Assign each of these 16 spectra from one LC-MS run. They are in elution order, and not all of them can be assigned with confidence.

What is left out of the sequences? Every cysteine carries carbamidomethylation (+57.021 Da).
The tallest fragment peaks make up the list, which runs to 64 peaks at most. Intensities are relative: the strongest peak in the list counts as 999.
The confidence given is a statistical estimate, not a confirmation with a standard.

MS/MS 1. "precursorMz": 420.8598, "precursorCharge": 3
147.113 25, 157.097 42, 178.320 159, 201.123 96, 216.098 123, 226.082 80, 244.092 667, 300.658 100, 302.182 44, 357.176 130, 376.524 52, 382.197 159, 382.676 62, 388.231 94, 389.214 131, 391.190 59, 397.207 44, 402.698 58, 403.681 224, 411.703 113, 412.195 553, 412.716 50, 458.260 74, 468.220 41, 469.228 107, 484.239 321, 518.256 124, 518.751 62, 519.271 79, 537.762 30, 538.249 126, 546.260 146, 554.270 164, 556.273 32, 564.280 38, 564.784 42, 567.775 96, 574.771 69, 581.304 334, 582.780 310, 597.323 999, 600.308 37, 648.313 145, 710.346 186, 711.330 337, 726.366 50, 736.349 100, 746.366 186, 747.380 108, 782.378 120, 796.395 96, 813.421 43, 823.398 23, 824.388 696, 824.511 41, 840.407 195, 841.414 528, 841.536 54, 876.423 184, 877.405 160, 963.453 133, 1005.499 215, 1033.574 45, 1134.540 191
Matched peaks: nothing assigned
Proposed peptides: unknown
Several fragments fit a peptide of similar m/z: NELSSYK, 2+, precursor 420.71. Ions: y1 = 147.113; b2 = 244.092; b3 = 357.176; y3 = 397.207; y4 = 484.239; y5 = 597.323; y6 = 726.366

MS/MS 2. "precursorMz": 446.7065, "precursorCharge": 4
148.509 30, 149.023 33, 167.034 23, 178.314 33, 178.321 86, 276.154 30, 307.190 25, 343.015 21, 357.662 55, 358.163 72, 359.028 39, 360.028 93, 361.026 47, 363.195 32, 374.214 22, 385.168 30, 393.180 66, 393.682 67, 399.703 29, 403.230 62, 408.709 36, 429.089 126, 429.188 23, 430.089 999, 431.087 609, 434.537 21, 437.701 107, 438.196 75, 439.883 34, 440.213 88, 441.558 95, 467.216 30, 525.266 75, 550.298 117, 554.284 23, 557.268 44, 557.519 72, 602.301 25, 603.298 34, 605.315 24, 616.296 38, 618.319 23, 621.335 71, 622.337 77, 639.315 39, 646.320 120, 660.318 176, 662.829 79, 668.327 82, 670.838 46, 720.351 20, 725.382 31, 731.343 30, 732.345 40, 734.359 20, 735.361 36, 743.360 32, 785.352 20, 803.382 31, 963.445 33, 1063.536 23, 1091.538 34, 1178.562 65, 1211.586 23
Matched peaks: nothing assigned
Proposed peptides: not identified

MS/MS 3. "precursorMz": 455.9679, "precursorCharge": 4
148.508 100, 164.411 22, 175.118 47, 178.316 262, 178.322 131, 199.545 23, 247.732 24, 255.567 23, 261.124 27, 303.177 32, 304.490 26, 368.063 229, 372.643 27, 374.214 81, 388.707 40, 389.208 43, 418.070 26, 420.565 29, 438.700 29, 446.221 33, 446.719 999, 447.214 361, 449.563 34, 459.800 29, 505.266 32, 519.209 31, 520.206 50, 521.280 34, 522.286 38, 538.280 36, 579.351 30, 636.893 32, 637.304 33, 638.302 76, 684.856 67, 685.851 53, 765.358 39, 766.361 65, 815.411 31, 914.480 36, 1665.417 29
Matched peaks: nothing assigned
Proposed peptides: no reliable match

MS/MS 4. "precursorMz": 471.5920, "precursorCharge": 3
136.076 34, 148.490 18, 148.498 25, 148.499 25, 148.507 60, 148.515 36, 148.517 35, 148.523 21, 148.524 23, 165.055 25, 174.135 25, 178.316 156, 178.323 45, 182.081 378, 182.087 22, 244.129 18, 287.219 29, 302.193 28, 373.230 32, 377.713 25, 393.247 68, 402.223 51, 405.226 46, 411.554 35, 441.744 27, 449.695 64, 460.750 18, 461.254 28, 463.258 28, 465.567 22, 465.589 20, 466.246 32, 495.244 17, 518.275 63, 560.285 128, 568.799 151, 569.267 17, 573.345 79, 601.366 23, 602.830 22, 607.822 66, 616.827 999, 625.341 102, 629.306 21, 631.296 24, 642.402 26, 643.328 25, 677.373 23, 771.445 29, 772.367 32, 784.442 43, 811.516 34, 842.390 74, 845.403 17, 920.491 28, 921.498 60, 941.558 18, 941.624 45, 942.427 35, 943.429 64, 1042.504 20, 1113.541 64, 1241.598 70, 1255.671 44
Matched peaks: y7 = 845.403; z5 = 643.328; z6 = 772.367; b7^2+ = 377.713; b8^2+ = 441.744; c2 = 287.219; c6 = 642.402; c7 = 771.445; c11 = 1255.671; prec-H2O^3+ = 465.589
Proposed peptides:
  IRQAVGEQLDQR: 35%

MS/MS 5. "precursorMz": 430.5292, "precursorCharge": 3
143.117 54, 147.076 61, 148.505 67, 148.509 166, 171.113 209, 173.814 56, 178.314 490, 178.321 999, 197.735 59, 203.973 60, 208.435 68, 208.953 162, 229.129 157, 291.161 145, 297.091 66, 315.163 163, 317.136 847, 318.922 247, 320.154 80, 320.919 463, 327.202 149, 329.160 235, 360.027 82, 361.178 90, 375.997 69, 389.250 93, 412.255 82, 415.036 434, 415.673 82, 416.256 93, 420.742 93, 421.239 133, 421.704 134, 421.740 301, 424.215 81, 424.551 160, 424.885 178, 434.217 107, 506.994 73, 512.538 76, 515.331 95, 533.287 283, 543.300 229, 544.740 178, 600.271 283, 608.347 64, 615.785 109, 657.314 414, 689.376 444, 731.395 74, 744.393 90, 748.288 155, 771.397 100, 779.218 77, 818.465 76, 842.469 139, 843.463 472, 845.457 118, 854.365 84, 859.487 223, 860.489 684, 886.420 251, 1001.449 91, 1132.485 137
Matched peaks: y5^2+ = 317.136; z6 = 748.288; z9^2+ = 544.740; b6 = 657.314; b6^2+ = 329.160; c5 = 543.300; c7 = 771.397; c8 = 886.420; c9 = 1001.449; c10 = 1132.485; b6-H2O^2+ = 320.154
Proposed peptides:
  ANRPSMPDDMR: 90%
Matched intensity: 22%
Likely also present: VAGVVMQR, 2+, precursor 430.24. Ions: b2 = 171.113; b4 = 327.202; y3 = 434.217; y4 = 533.287; y6 = 689.376

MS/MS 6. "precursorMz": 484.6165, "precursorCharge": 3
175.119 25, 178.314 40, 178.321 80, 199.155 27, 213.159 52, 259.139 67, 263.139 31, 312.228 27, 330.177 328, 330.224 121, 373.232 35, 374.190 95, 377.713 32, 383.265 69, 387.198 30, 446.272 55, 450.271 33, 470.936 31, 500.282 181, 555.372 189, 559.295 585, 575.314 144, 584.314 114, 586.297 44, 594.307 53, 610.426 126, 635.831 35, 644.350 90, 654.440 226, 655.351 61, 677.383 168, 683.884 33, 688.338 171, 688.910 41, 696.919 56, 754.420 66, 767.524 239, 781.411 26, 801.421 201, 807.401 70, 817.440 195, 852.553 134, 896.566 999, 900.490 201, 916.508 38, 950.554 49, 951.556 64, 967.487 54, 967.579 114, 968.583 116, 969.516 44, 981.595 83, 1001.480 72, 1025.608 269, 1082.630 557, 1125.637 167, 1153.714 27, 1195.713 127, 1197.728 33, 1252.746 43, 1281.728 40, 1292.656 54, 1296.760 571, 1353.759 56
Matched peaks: nothing assigned
Proposed peptides: unknown
Several fragments fit a peptide of similar m/z: VLVAPPQSR, 2+, precursor 483.79. Ions: y1 = 175.119; b2 = 213.159; b3 = 312.228; b4 = 383.265; y5 = 584.314; y6 = 655.351; y7 = 754.420

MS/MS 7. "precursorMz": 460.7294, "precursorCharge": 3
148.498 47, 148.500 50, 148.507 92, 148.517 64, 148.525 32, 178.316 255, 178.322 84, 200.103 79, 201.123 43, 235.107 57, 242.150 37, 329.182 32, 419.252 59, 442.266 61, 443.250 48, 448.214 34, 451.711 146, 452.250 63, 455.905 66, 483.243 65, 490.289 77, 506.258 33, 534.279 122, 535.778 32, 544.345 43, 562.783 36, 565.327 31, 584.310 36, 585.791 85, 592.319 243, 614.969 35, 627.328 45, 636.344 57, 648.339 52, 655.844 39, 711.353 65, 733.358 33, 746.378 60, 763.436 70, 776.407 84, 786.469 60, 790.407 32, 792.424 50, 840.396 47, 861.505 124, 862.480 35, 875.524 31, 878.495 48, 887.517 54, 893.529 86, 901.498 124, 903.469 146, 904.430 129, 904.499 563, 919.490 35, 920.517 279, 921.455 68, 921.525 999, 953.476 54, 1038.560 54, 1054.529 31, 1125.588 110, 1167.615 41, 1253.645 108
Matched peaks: nothing assigned
Proposed peptides: unidentified

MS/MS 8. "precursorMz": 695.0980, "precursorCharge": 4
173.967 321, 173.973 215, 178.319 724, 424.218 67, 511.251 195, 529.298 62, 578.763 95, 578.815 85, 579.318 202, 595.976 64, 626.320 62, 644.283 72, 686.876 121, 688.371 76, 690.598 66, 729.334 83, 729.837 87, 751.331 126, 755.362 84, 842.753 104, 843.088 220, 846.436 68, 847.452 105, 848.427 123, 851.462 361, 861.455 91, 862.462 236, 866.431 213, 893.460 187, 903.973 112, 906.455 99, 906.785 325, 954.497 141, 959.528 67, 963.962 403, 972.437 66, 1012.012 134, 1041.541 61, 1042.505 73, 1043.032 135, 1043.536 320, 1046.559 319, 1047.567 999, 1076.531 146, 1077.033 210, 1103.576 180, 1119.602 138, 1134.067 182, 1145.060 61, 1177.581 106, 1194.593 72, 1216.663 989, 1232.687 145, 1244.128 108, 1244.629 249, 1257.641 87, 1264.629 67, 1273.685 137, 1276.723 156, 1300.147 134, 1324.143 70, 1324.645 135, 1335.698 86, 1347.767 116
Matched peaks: nothing assigned
Proposed peptides: no confident match

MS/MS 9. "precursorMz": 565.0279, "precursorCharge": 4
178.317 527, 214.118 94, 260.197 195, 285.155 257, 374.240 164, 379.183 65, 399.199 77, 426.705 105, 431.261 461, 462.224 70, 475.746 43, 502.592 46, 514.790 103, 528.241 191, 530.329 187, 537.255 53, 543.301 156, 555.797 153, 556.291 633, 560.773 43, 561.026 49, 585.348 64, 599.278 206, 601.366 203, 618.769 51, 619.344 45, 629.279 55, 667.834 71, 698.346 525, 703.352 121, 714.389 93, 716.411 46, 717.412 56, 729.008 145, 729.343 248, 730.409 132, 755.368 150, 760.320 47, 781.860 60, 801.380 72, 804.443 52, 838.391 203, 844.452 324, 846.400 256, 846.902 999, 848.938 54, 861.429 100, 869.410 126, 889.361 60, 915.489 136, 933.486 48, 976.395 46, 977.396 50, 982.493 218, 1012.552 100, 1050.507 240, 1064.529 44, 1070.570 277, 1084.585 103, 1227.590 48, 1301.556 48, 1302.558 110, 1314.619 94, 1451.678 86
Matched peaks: nothing assigned
Proposed peptides: not identified

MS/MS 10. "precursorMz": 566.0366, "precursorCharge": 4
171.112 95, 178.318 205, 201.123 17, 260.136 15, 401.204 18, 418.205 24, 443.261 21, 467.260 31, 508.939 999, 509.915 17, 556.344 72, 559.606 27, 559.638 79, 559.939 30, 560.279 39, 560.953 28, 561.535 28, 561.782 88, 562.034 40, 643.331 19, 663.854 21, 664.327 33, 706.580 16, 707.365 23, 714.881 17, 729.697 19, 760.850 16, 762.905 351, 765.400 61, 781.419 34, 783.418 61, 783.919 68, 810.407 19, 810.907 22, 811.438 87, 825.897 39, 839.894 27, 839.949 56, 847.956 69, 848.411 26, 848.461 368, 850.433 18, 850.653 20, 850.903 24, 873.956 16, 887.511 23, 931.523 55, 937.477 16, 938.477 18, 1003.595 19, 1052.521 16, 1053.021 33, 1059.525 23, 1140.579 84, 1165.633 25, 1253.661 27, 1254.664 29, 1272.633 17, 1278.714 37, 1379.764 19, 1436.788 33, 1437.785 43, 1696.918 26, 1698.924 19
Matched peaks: nothing assigned
Proposed peptides: unidentified

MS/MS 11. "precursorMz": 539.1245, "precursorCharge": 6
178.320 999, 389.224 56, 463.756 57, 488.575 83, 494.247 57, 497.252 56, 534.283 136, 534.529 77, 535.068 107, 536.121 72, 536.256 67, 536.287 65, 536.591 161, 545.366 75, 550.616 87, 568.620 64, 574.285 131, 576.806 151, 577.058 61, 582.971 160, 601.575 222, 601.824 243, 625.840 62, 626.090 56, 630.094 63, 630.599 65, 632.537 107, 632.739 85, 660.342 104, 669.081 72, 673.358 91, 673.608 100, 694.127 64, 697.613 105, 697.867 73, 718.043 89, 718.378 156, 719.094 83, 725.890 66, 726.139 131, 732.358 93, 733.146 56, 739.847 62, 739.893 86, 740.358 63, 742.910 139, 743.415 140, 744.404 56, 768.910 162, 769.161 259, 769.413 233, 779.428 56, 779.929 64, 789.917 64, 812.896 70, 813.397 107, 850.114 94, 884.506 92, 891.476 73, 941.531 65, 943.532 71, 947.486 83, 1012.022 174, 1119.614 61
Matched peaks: y16^3+ = 550.616; z9^2+ = 497.252; z14^2+ = 732.358; z14^3+ = 488.575; z17^3+ = 582.971; b9^2+ = 463.756; c3 = 389.224; c6 = 660.342; c9 = 943.532; c14^2+ = 742.910; c17^2+ = 884.506; c18^2+ = 941.531; c22^2+ = 1119.614; b11-NH3^2+ = 576.806; b14-NH3^2+ = 725.890; prec-H2O^6+ = 536.121; prec-NH3^6+ = 536.287; c14^2+ isotope = 743.415
Proposed peptides:
  TRNGVDALVDKLQGLGINADGIHGDKPQATR: 40%

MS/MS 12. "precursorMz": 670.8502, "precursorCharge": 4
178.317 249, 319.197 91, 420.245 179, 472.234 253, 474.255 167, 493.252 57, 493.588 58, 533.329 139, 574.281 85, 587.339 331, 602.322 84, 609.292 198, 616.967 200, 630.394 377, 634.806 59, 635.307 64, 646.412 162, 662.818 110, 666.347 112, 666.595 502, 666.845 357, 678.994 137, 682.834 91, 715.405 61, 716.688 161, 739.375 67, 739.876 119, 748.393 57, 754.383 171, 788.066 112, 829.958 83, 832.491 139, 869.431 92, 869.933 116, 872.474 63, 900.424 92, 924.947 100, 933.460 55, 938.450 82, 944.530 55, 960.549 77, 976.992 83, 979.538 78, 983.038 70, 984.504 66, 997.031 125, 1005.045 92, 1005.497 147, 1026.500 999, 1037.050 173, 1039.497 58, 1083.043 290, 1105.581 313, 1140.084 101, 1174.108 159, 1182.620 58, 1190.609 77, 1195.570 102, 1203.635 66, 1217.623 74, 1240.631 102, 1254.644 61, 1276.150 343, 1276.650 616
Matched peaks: nothing assigned
Proposed peptides: no reliable match

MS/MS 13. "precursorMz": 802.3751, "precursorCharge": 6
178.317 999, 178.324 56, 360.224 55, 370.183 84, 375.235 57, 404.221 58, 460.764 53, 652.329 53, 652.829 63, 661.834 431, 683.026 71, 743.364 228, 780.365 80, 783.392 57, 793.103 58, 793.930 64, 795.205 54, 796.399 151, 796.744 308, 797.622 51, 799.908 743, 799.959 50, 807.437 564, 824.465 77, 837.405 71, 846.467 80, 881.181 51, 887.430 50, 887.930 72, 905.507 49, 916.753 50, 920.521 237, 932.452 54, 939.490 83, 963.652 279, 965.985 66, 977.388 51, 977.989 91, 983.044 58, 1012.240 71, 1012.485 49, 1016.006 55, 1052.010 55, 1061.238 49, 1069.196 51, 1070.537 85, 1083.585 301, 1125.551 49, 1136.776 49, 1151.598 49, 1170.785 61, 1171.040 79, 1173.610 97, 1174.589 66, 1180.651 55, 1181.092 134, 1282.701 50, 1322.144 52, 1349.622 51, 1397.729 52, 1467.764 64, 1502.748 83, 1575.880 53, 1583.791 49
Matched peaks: nothing assigned
Proposed peptides: unidentified

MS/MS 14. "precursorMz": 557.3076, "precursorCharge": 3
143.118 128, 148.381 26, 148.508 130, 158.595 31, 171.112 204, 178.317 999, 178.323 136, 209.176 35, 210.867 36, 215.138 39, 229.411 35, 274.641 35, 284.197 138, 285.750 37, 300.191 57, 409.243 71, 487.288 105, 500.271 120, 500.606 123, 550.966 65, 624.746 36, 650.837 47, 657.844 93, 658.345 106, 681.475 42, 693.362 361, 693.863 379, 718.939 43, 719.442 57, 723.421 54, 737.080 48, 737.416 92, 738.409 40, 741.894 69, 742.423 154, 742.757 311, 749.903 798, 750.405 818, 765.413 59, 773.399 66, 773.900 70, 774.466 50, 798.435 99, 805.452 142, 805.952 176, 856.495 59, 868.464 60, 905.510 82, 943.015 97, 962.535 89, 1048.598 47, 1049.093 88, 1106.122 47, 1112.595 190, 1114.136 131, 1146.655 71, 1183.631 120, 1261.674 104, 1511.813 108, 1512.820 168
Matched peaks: nothing assigned
Proposed peptides: no confident match

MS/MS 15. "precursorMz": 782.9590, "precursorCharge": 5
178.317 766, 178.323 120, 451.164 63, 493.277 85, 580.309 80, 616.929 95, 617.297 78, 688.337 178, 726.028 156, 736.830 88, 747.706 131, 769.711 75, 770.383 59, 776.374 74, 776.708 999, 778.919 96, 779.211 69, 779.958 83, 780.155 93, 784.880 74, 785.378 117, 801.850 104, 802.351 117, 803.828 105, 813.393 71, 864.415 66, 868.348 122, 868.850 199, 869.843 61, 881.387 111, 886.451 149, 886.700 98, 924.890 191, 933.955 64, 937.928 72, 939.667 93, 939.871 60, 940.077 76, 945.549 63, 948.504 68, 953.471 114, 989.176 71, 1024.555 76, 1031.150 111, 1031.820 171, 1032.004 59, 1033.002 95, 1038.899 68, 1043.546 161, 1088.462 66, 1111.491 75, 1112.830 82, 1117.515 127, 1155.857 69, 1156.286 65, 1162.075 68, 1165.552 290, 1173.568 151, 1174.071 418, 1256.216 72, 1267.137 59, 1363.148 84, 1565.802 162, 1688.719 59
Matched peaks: y12^2+ = 803.828; y13^2+ = 868.348; y14^2+ = 924.890; y14^3+ = 616.929; z32^3+ = 1256.216; b16^3+ = 617.297; b19^2+ = 1032.004; b19^3+ = 688.337; b20^3+ = 726.028; c4 = 493.277; c5 = 580.309; c16^2+ = 933.955; c27^3+ = 1031.150; b14-H2O^2+ = 770.383; y13^2+ isotope = 868.850
Proposed peptides:
  KSPYSMDANLLHISYEGGVLEDTWTEHEEDMWK: 40%

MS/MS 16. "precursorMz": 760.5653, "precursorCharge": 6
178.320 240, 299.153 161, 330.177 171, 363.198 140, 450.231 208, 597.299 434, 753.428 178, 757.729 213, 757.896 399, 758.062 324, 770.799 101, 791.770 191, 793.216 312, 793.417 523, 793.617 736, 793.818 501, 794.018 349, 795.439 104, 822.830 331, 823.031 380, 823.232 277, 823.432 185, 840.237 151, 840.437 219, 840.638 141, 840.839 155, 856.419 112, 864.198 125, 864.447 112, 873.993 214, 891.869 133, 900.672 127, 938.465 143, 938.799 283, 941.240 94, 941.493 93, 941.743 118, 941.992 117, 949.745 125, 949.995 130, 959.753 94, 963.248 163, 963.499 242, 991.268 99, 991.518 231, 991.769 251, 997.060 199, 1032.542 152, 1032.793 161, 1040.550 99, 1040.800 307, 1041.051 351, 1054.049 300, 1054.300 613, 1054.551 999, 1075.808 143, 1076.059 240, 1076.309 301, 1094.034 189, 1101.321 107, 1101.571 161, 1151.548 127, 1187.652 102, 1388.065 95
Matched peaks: nothing assigned
Proposed peptides: unassigned

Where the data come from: The sample: organism: Homo sapiens; method: Orbitrap Fusion Lumos, trypsin digest, EThcD. The protease here was trypsin. Fragmentation by EThcD.